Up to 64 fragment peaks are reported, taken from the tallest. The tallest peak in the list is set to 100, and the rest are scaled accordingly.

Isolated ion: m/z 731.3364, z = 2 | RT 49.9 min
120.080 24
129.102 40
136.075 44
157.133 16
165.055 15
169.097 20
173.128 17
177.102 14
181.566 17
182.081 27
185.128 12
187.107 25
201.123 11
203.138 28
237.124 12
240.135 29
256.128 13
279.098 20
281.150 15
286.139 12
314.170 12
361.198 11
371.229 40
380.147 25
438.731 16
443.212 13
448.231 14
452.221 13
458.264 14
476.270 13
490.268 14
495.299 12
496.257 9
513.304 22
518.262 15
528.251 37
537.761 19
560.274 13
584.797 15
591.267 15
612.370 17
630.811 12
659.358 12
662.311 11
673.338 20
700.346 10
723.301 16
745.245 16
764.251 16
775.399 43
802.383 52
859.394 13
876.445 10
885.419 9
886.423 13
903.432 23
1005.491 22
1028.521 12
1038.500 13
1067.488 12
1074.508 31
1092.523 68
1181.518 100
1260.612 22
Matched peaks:
182.081,y1 +Y
281.150,y2 +V
361.198,b3 +GFR
448.231,b4 +S
673.338,b6 +PQ
802.383,b7 +E
903.432,b8 +T
452.221,b8(2+)
1181.518,b10 +YD
591.267,b10(2+)
528.251,b5-17
885.419,b8-18
443.212,b8-18(2+)
177.102,a2
380.147,int(TYD)
120.080,immonium F
136.075,immonium Y
Peptide candidates:
* GFRSPQETYDVY, probability 99%
Elemental formula: C66H92N16O22; Error: +0.7 ppm; Share of listed intensity explained: 34%; Cleavages seen: 7 of 11; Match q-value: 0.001; Measured neutral mass: 1460.658 Da; Stretches of unproven order: G1-R3, P5-Q6, Y9-D10

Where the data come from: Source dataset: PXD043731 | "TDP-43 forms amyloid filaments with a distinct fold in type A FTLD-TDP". organism=Homo sapiens. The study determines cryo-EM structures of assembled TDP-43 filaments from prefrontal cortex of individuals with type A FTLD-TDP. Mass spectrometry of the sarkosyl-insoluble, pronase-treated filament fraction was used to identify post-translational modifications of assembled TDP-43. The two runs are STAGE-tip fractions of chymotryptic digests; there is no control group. Digested with chymotrypsin. Tandem mass spectra were obtained on Orbitrap Eclipse by means of HCD fragmentation.